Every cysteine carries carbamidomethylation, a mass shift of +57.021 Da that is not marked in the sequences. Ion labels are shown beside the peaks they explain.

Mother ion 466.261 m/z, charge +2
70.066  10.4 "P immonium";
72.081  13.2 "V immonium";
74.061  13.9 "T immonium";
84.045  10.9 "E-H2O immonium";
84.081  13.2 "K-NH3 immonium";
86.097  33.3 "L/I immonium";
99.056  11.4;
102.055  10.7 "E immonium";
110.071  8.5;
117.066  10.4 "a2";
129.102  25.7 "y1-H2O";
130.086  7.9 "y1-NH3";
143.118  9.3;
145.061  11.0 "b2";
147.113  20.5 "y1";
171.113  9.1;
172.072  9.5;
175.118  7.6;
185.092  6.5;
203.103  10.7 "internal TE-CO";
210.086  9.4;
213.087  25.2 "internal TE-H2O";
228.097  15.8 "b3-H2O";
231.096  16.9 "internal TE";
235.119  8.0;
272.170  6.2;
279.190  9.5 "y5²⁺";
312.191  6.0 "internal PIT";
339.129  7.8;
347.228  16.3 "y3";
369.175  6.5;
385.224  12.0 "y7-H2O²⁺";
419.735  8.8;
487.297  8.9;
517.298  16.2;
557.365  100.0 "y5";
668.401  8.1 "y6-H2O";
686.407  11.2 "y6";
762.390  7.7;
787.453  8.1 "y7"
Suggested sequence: GSTEPITVK, almost certain
Mods: none
Monoisotopic mass: 930.5022 Da
Bonds covered: 5 of 8
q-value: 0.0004
Stretches of unproven order: G1-S2, P5-I6, T7-V8

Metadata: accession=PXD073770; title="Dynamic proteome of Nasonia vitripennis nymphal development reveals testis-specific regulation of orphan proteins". The sample was taken from Nasonia vitripennis. Digestion was done with trypsin. The instrument used was Q Exactive HF.